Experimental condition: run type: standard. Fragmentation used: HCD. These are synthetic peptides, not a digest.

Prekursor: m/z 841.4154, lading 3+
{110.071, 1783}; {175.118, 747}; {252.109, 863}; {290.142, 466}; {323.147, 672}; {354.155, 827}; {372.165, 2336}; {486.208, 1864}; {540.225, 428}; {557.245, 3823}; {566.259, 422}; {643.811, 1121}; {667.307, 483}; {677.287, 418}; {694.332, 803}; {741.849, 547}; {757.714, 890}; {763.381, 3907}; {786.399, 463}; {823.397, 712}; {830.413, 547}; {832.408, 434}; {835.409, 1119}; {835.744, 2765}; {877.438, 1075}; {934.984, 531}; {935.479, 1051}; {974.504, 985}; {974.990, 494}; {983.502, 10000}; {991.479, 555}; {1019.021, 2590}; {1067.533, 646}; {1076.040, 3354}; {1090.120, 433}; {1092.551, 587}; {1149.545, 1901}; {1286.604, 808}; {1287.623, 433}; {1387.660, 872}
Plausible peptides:
1. SFHNAPPLSAITHGTNPITFEDR | 99%
Modified residues: none
Mass error: -4.2 ppm
Share of listed intensity explained: 92%
Observed mass: 2521.224 Da
Order not fixed by the main ion series: S1-F2, P7-S9, A10-I11, G14-T15, P17-I18, F20-E21
Peaks accounted for: 110.071 H immonium; 175.118 y1+; 252.109 int HN; 290.142 y2+; 323.147 int HNA; 354.155 b3-H2O+; 372.165 b3+; 486.208 b4+; 540.225 b5-NH3+; 557.245 b5+; 566.259 y4+; 643.811 y11++; 667.307 y5+; 694.332 y12++; 763.381 y21+++; 786.399 y14++; 823.397 b16++; 835.409 p-H2O+++; 835.744 p-NH3+++; 877.438 y7+; 934.984 y17++; 935.479 y17++ M+1; 974.504 y18-H2O++; 974.990 y18-NH3++; 983.502 y18++; 991.479 y8+; 1019.021 y19++; 1067.533 y20-NH3++; 1076.040 y20++; 1149.545 y10+; 1286.604 y11+; 1387.660 y12+